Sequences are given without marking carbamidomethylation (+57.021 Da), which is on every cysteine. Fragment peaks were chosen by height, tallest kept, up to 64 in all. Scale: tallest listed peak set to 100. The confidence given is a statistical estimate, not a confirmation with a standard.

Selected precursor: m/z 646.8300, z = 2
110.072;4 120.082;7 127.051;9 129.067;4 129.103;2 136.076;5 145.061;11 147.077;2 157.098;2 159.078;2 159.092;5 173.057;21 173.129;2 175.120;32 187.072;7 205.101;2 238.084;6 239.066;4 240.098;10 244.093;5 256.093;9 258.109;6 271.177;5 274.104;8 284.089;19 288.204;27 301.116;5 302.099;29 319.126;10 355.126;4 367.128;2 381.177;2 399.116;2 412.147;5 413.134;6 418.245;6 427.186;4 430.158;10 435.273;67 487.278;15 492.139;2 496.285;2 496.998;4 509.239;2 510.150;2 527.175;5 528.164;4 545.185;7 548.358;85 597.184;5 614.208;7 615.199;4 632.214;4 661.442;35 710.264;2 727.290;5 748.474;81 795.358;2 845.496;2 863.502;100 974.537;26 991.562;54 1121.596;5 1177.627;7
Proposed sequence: N[Deamidated]GEQDSILFIR, 99%
Modifications: deamidation on N1
Formula: C56H89N15O20
Theoretical neutral mass: 1291.6408 Da
Matched intensity: 86%
Taxon: Homo sapiens
Observed mass: 1291.645 Da
Residues the ladder does not order: none
Peaks accounted for:
110.072;4(none) 120.082;7(Imm-F) 127.051;9(none) 129.067;4(none) 129.103;2(none) 136.076;5(none) 145.061;11(a_2) 147.077;2(none) 157.098;2(none) 159.078;2(int(GE-CO)) 159.092;5(none) 173.057;21(b_2) 173.129;2(none) 175.120;32(y_1) 187.072;7(int(GE)) 205.101;2(none) 238.084;6(none) 239.066;4(none) 240.098;10(int(EQ-H2O)) 244.093;5(int(QD)) 256.093;9(none) 258.109;6(int(EQ)) 271.177;5(y_2-NH3) 274.104;8(a_3) 284.089;19(b_3-H2O) 288.204;27(y_2) 301.116;5(none) 302.099;29(b_3) 319.126;10(none) 355.126;4(none) 367.128;2(none) 381.177;2(none) 399.116;2(none) 412.147;5(b_4-H2O) 413.134;6(b_4-NH3) 418.245;6(y_3-NH3) 427.186;4(none) 430.158;10(b_4) 435.273;67(y_3) 487.278;15(y_8-H2O^2) 492.139;2(none) 496.285;2(y_8^2) 496.998;4(none) 509.239;2(none) 510.150;2(none) 527.175;5(b_5-H2O) 528.164;4(b_5-NH3) 545.185;7(b_5) 548.358;85(y_4) 597.184;5(none) 614.208;7(b_6-H2O) 615.199;4(none) 632.214;4(b_6) 661.442;35(y_5) 710.264;2(none) 727.290;5(b_7-H2O) 748.474;81(y_6) 795.358;2(none) 845.496;2(y_7-H2O) 863.502;100(y_7) 974.537;26(y_8-NH3) 991.562;54(y_8) 1121.596;5(none) 1177.627;7(y_10)

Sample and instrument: Species: Homo sapiens. Peptides were produced with trypsin as the protease. Dissociation method: HCD.